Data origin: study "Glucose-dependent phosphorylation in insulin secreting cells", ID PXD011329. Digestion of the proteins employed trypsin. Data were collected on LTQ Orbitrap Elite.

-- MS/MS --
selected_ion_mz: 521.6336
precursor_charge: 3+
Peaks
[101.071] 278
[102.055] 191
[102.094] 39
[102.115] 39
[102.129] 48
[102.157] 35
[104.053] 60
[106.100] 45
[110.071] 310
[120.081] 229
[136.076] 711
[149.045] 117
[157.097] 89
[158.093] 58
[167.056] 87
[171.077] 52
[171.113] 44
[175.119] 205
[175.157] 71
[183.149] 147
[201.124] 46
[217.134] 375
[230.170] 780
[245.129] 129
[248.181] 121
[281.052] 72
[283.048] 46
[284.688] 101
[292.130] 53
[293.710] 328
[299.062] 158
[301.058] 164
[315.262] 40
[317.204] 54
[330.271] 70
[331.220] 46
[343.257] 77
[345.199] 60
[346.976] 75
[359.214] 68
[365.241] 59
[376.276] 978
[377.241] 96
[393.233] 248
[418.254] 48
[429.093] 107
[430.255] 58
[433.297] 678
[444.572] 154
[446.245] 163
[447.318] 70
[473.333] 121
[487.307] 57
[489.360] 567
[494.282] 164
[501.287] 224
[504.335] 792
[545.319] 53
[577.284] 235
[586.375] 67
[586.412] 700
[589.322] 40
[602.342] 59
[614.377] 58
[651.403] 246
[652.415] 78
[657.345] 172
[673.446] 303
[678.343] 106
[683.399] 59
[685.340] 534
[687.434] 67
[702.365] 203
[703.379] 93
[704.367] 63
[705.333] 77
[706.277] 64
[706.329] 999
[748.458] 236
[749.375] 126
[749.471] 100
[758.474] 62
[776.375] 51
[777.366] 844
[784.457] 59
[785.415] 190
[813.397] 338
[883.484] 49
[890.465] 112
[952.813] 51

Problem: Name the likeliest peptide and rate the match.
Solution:
  [+229.1629]-ESMEAISPLK[+229.1629]: 0.99

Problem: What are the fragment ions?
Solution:
m/z 102.06: Imm-E
m/z 104.05: Imm-M
m/z 230.17: intact tag
m/z 293.71: y3(2+)
m/z 331.22: a1
m/z 359.21: b1
m/z 376.28: y1
m/z 418.25: a2
m/z 446.25: b2
m/z 489.36: y2
m/z 577.28: b3
m/z 586.41: y3
m/z 673.45: y4
m/z 706.33: b4
m/z 749.38: a5
m/z 777.37: b5

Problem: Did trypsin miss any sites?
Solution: It has none.